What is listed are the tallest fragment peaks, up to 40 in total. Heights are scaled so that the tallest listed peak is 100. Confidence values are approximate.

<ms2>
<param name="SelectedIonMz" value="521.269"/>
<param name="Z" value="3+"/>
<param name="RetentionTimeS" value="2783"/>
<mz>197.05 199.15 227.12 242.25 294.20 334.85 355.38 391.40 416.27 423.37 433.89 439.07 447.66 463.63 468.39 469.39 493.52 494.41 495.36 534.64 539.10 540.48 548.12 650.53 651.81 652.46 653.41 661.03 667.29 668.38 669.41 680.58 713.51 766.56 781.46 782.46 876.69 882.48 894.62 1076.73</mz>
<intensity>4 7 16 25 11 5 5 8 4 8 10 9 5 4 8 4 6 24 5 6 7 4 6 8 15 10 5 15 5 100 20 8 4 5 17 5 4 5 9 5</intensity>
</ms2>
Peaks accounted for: 294.20 y2, 423.37 y3, 494.41 y4, 668.38 y5, 334.85 y5++, 882.48 y7, 548.12 y9++, 661.03 y11++, 242.25 b2, 468.39 b4, 680.58 b6, 894.62 b8, 651.81 y11-H2O++, 439.07 b8-H2O++, 391.40 y6++ or b7++, 781.46 y6 or b7, 495.36 y4 iso1, 669.41 y5 iso1
Sequence: LKPEPDTLC(pam)AEFK
Confidence: 90%
Mods: propionamide on C9; Formula: C70H112N16O22S; Calculated monoisotopic mass: 1560.7858 Da; Bond coverage: 7 of 12; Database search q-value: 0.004; Neutral mass: 1560.785 Da; Stretches of unproven order: L1-K2, P3-E4, P5-D6, T7-L8, F12-K13

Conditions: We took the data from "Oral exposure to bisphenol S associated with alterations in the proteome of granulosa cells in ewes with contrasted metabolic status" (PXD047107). The sample under study is from Ovis aries. Experimental condition: strain: Ile-de-France; material: granulosa cells from preovulatory follicles; fraction: gel band 3. Digestion protease: trypsin. Recorded on LTQ Orbitrap Velos. MS2 resolution: low (0.5 m/z tolerance).